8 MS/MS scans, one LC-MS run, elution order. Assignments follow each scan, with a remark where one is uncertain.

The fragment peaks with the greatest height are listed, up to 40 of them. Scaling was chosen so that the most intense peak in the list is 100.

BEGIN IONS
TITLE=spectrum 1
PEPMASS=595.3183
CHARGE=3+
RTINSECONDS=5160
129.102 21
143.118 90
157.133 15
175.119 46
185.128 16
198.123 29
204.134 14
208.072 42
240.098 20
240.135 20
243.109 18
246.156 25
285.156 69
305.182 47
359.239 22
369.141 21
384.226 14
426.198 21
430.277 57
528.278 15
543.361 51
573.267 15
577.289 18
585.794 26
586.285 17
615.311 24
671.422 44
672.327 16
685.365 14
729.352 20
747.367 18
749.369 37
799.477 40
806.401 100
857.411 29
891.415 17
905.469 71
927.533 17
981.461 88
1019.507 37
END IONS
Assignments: 175.12 [y1], 243.11 [int(GGQ)], 246.16 [y2], 359.24 [y3], 430.28 [y4], 528.28 [b5], 543.36 [y5], 615.31 [b6], 671.42 [y6], 672.33 [b7], 729.35 [b8], 799.48 [y7], 857.41 [b9], 927.53 [y8]
Proposed peptides:
1. [+57.0215]-KGGDLSGGQQQQLAIAR - about even
2. KGGD[+57.0215]LSGGQQQQLAIAR - less likely
3. K[+57.0215]GGDLSGGQQQQLAIAR - less likely

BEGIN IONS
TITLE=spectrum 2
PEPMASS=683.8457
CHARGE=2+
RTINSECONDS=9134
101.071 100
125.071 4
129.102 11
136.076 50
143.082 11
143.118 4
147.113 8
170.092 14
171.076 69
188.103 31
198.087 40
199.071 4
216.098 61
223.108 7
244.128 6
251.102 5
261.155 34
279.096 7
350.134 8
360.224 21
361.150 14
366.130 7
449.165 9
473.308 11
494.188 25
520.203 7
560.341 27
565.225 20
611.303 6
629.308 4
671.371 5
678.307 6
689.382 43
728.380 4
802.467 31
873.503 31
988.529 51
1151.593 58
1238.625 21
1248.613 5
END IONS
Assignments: 101.07 [a1], 129.10 [y1-H2O], 136.08 [immonium Y], 147.11 [y1], 188.10 [a2], 198.09 [b2-H2O], 216.10 [b2], 223.11 [int(SY-CO)], 244.13 [y2-NH3], 251.10 [int(SY)], 261.16 [y2], 279.10 [int(YD)], 350.13 [int(YDA)], 360.22 [y3], 361.15 [b3-H2O], 366.13 [int(SYD)], 473.31 [y4], 494.19 [b4], 560.34 [y5], 565.23 [b5], 611.30 [y11-NH3 2+], 671.37 [y6-H2O], 678.31 [b6], 689.38 [y6], 802.47 [y7], 873.50 [y8], 988.53 [y9], 1151.59 [y10], 1238.63 [y11]
Proposed peptides:
1. [+57.0215]-ASYDAIESLVNK - highly likely
Calculated mass: 1365.6776 Da | Mass error: -0.6 ppm

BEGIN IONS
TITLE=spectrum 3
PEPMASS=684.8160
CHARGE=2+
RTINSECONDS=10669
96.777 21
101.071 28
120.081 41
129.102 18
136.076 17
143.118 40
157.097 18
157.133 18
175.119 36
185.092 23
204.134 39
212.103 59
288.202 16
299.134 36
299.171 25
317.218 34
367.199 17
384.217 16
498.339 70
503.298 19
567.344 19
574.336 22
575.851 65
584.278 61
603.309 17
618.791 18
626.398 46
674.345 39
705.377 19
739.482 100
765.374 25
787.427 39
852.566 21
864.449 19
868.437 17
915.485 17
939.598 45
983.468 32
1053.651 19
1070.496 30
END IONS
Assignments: none
Proposed peptides: not identified

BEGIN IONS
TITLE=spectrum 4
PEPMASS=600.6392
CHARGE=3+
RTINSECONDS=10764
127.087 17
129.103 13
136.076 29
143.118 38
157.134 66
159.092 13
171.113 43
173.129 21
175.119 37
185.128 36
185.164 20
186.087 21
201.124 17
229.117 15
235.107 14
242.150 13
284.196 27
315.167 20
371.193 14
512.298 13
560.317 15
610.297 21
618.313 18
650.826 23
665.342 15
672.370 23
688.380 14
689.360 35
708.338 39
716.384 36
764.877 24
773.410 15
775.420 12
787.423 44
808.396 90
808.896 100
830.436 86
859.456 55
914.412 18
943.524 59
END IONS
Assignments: 136.08 [immonium Y], 157.13 [a2], 175.12 [y1], 185.13 [b2], 512.30 [y4], 708.34 [y13 2+], 716.38 [y6], 764.88 [y14 2+], 787.42 [y7], 808.40 [y15 2+], 808.90 [y15 2+ 13C]
Proposed peptides:
1. ALSIDAGTYVAGFSHLR, carrying a sodium ion in place of a proton (+21.982 Da) at an undetermined site - highly likely

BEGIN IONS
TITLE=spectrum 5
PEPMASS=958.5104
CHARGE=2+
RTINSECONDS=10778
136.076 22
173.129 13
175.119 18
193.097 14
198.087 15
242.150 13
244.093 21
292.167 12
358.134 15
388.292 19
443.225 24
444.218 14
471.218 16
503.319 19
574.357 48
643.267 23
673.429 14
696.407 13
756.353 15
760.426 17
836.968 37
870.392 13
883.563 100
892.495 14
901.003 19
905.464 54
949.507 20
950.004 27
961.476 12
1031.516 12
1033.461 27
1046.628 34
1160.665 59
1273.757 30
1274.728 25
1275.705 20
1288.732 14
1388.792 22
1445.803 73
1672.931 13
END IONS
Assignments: 136.08 [immonium Y], 244.09 [b2], 358.13 [b4], 388.29 [y3], 443.23 [a5], 471.22 [b5], 503.32 [y4], 574.36 [y5], 643.27 [b7], 673.43 [y6], 756.35 [b8], 836.97 [y16 2+], 870.39 [b9], 883.56 [y8], 892.50 [y17-NH3 2+], 901.00 [y17 2+], 949.51 [prec-H2O 2+], 950.00 [prec-NH3 2+], 1033.46 [b10], 1046.63 [y9], 1160.67 [y10], 1273.76 [y11], 1388.79 [y12], 1445.80 [y13], 1672.93 [y16]
Proposed peptides:
1. N[+0.9840]QGGLGDINYPLVADLKK - highly likely
Calculated mass: 1915.0051 Da | Mass error: +0.6 ppm

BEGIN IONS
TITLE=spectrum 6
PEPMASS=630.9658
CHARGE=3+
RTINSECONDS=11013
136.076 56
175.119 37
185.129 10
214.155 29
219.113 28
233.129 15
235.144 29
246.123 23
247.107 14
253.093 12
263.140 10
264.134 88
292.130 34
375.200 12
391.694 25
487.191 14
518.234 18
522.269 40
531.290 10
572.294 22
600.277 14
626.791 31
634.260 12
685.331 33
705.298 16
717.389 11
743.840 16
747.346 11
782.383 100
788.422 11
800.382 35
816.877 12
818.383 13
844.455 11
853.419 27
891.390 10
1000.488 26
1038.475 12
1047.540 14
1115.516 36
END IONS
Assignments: 136.08 [immonium Y], 175.12 [y1], 185.13 [int(IA)], 219.11 [int(FA)], 253.09 [int(HD)], 264.13 [a2], 292.13 [b2], 375.20 [y3], 391.69 [y6 2+], 487.19 [int(AYHD)], 522.27 [y4], 626.79 [y10 2+], 685.33 [y5], 743.84 [y12 2+], 782.38 [y6], 800.38 [y13 2+], 853.42 [y7], 1000.49 [y8], 1038.48 [b8], 1115.52 [y9]
Proposed peptides:
1. [+57.0215]-SFIAYHDFAPYFAER - about even

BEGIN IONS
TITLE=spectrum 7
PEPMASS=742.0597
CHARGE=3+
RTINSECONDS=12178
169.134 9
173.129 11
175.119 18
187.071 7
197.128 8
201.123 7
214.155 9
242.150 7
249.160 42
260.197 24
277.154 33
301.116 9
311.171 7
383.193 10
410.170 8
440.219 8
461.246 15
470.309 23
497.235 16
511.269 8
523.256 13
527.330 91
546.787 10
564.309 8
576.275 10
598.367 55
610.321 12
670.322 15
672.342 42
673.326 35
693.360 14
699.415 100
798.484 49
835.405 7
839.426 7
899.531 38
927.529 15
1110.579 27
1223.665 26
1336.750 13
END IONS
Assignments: 169.13 [int(PV-CO)], 173.13 [int(VT-CO)], 175.12 [y1], 187.07 [int(GE)], 197.13 [int(PV)], 201.12 [int(VT)], 249.16 [a2], 277.15 [b2], 301.12 [int(GEN)], 383.19 [int(PVGE)], 440.22 [b3], 470.31 [y4], 497.24 [int(PVGEN)], 523.26 [b4-H2O], 527.33 [y5], 598.37 [y6], 610.32 [int(PVGENL)], 670.32 [b5-H2O], 699.42 [y7], 798.48 [y8], 927.53 [y9]
Proposed peptides:
1. LYYTFPVGENLT[+27.9949]VTAGPVVR - less likely

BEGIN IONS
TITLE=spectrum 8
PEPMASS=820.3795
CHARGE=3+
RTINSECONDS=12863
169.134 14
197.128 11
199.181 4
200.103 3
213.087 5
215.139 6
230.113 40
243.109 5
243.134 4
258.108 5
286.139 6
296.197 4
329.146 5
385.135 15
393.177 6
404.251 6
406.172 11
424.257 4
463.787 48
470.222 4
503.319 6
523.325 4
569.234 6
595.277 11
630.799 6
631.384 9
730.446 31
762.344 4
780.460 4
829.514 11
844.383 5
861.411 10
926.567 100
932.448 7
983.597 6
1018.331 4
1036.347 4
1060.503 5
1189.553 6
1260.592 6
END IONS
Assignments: 169.13 [int(PV-CO)], 197.13 [int(PV)], 215.14 [a2], 243.13 [b2], 296.20 [int(PVV)], 385.14 [int(PGDD)], 404.25 [y4], 424.26 [int(PVVQ)], 463.79 [y9 2+], 503.32 [y5], 523.33 [int(PVVQV)], 730.45 [y7], 829.51 [y8], 926.57 [y9], 1018.33 [b8-H2O], 1036.35 [b8]
Proposed peptides:
1. ELLDSYDFPGDDIPVVQVSGLK and an iron(III) ion in place of three protons (+52.911 Da), position not fixed by the fragments - about even

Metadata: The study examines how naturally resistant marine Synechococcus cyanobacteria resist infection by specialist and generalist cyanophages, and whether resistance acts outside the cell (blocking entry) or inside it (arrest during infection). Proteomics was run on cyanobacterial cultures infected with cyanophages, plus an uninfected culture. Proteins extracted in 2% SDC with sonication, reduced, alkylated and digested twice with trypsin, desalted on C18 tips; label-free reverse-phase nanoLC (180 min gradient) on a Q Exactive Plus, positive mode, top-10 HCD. Conditions of this sample: organism: Synechococcus; treatment: cyanophage infection. The peptides come from proteins digested with trypsin. Tandem mass spectra were obtained by HCD.